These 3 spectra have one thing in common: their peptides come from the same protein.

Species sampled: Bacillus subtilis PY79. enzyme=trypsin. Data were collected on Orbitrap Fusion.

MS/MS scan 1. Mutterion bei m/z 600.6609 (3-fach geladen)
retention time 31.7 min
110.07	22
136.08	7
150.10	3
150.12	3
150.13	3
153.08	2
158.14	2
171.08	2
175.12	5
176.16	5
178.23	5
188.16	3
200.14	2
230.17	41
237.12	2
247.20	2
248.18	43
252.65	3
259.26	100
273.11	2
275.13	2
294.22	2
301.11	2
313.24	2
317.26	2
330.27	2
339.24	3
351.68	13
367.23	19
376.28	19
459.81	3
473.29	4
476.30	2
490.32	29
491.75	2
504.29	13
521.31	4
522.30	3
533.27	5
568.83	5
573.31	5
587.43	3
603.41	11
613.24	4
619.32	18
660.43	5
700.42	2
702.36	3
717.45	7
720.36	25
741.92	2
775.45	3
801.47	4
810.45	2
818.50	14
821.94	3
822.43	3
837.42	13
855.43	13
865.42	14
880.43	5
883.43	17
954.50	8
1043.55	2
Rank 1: [+229.1629]-HHN[+0.9840]TYVTNLNK[+229.1629] [90%]
Ion assignments: 110.07 is imm. H, 136.08 is imm. Y, 230.17 is cleaved tag, 252.65 is b2++, 339.24 is a1+, 351.68 is b4-H2O++, 367.23 is b1+, 376.28 is y1+, 473.29 is y2-NH3+, 476.30 is a2+, 490.32 is y2+, 491.75 is b6++, 504.29 is b2+, 533.27 is b7-H2O++, 603.41 is y3+, 619.32 is b3+, 700.42 is y4-NH3+, 702.36 is b4-H2O+, 717.45 is y4+, 720.36 is b4+, 801.47 is y5-NH3+, 818.50 is y5+, 855.43 is a5+, 865.42 is b5-H2O+, 883.43 is b5+

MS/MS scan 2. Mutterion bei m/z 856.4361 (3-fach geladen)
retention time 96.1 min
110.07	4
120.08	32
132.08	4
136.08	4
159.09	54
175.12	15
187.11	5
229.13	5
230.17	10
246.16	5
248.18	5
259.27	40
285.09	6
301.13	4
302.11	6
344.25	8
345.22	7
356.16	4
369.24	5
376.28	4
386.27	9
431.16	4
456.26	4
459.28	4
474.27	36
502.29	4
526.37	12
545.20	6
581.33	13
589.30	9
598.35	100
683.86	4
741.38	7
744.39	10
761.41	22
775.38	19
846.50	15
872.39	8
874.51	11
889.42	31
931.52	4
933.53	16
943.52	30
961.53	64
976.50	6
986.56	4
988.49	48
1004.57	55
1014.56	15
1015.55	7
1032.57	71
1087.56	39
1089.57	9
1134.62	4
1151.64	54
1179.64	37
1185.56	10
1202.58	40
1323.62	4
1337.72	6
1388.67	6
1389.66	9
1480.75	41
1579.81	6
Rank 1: [+229.1629]-RPDYISAFWN[+0.9840]VVNWDEVAR [99%]
Ion assignments: 120.08 is imm. F, 136.08 is imm. Y, 159.09 is imm. W, 175.12 is y1+, 229.13 is y2-NH3+, 230.17 is cleaved tag, 246.16 is y2+, 301.13 is internal NW, 302.11 is internal WN[+0.9840], 345.22 is y3+, 386.27 is b1+, 431.16 is internal WDE, 456.26 is y4-H2O+, 474.27 is y4+, 545.20 is internal NWDE, 581.33 is b3-NH3+, 589.30 is y5+, 598.35 is b3+, 744.39 is b4-NH3+, 761.41 is b4+, 775.38 is y6+, 846.50 is a5+, 872.39 is y7-NH3+, 874.51 is b5+, 889.42 is y7+, 933.53 is a6+, 943.52 is b6-H2O+, 961.53 is b6+, 988.49 is y8+, 1004.57 is a7+, 1014.56 is b7-H2O+, 1015.55 is b7-NH3+, 1032.57 is b7+, 1087.56 is y9+, 1151.64 is a8+, 1179.64 is b8+, 1185.56 is y10-NH3+, 1202.58 is y10+, 1388.67 is y11+, 1389.66 is y11+ 13C, 1480.75 is b10+, 1579.81 is b11+

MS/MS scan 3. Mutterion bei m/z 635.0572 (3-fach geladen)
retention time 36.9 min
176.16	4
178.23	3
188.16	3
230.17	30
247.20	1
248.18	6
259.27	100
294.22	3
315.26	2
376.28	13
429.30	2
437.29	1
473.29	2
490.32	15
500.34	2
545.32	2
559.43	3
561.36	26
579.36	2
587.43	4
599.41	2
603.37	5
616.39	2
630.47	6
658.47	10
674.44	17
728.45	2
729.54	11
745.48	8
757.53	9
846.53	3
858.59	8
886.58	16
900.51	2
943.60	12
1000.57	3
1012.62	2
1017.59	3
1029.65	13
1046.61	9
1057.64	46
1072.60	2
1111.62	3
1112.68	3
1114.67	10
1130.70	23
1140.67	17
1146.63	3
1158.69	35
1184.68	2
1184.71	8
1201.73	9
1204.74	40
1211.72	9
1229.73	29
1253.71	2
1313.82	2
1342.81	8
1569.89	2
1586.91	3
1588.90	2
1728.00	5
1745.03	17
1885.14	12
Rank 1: [+229.1629]-K[+229.1629]AVEGNTALANK[+229.1629] [99%]
Ion assignments: 230.17 is cleaved tag, 294.22 is b1++, 376.28 is y1+, 473.29 is y2-NH3+, 490.32 is y2+, 559.43 is a1+, 561.36 is y3+, 587.43 is b1+, 630.47 is a2+, 658.47 is b2+, 674.44 is y4+, 728.45 is y5-NH3+, 729.54 is a3+, 745.48 is y5+, 757.53 is b3+, 846.53 is y6+, 858.59 is a4+, 886.58 is b4+, 943.60 is b5+, 1000.57 is y8-NH3+, 1017.59 is y8+, 1029.65 is a6+, 1057.64 is b6+, 1130.70 is a7+, 1146.63 is y9+, 1158.69 is b7+, 1201.73 is a8+, 1211.72 is b8-H2O+, 1229.73 is b8+, 1342.81 is b9+

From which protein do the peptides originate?
Superoxide dismutase [Mn] (sodA, P54375).

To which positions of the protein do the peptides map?
HHNTYVTNLNK (31-41), KAVEGNTALANK (41-52), RPDYISAFWNVVNWDEVAR (178-196).

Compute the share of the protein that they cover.
Sequence coverage is 20% (41 of 202 residues).